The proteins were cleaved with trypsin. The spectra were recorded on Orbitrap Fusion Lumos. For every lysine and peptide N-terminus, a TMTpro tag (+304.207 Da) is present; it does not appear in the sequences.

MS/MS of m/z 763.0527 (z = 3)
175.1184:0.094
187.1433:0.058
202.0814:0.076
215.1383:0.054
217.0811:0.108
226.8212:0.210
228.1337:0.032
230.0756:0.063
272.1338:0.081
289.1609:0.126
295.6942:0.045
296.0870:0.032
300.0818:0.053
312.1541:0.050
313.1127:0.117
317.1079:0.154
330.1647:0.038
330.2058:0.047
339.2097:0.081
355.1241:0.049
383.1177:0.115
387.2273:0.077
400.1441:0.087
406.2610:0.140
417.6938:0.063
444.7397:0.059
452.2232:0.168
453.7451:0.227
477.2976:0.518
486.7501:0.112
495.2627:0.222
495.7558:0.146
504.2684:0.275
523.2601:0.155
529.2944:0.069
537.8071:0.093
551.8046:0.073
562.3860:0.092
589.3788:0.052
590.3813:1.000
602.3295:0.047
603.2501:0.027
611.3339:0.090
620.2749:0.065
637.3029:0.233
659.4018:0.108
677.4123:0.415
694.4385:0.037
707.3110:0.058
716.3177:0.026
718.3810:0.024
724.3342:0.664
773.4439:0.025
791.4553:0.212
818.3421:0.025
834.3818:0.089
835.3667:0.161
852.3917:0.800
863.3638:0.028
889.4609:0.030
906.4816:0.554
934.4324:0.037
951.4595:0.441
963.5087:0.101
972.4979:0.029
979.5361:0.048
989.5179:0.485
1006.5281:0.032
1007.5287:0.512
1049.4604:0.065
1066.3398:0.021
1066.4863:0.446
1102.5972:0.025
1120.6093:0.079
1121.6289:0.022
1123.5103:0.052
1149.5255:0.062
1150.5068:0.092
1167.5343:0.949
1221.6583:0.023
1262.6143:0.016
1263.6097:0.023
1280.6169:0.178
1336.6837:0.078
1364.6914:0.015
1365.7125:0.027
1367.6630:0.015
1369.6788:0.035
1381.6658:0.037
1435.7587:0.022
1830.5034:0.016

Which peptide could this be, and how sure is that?
TALSNDTITDVQSNAYNR
Match probability: 99%

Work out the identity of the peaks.
y1 = 175.1184 | internal-TI-28 = 187.1433 | internal-SN = 202.0814 | internal-TI = 215.1383 | internal-DT = 217.0811 | internal-VQ = 228.1337 | internal-ND = 230.0756 | y2-17 = 272.1338 | y2 = 289.1609 | internal-DTI-18 = 312.1541 | internal-SND = 317.1079 | internal-DTI = 330.1647 | b1 = 406.2610 | y7-18^2+ = 417.6938 | y3 = 452.2232 | b2 = 477.2976 | y4 = 523.2601 | a3 = 562.3860 | b3 = 590.3813 | y5-17 = 620.2749 | y5 = 637.3029 | b4-18 = 659.4018 | b4 = 677.4123 | y6-17 = 707.3110 | y6 = 724.3342 | b5-18 = 773.4439 | b5 = 791.4553 | y7-18 = 834.3818 | y7-17 = 835.3667 | y7 = 852.3917 | b6-17 = 889.4609 | b6 = 906.4816 | y8-17 = 934.4324 | y8 = 951.4595 | a7 = 979.5361 | b7-18 = 989.5179 | b7 = 1007.5287 | y9-17 = 1049.4604 | y9 = 1066.4863 | b8-18 = 1102.5972 | b8 = 1120.6093 | y10-18 = 1149.5255 | y10-17 = 1150.5068 | y10 = 1167.5343 | b9 = 1221.6583 | y11-18 = 1262.6143 | y11-18 isotope = 1263.6097 | y11 = 1280.6169 | b10 = 1336.6837 | y12 = 1381.6658 | b11 = 1435.7587

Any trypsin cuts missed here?
No site was missed.

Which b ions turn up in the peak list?
b1, b2, b3, b4, b5, b6, b7, b8, b9, b10 and b11.

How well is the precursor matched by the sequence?
The theoretical m/z is 763.0544, which gives an error of -2.2 ppm.

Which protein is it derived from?
Uncharacterized protein (Bd3345, Q6MI31), residues 326 to 343.